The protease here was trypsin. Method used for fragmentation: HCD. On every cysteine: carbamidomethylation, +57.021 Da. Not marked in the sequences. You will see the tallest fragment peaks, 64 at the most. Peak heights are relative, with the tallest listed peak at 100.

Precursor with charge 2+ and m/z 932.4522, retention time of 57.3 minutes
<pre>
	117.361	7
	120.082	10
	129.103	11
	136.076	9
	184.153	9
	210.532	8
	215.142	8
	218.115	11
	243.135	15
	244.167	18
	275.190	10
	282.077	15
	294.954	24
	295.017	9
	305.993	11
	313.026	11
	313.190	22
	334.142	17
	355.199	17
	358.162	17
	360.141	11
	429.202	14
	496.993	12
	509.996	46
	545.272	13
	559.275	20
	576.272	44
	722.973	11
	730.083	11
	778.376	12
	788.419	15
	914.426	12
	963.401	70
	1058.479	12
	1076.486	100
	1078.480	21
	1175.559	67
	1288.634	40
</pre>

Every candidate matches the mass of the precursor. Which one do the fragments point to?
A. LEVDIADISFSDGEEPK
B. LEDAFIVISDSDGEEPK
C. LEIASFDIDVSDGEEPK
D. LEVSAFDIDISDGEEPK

Choice B, LEDAFIVISDSDGEEPK. Tally of matched b and y ions: 3 for A, 11 for B, 3 for C and 3 for D.

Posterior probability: 99%
Fragment assignments: 244.167 (y2); 559.275 (y5); 963.401 (y9); 1076.486 (y10); 1175.559 (y11); 1288.634 (y12); 243.135 (b2); 358.162 (b3); 429.202 (b4); 576.272 (b5); 788.419 (b7); 129.103 (y1-H2O); 355.199 (y3-H2O); 1058.479 (y10-H2O); 215.142 (a2); 334.142 (internal DAF); 120.082 (imm. F)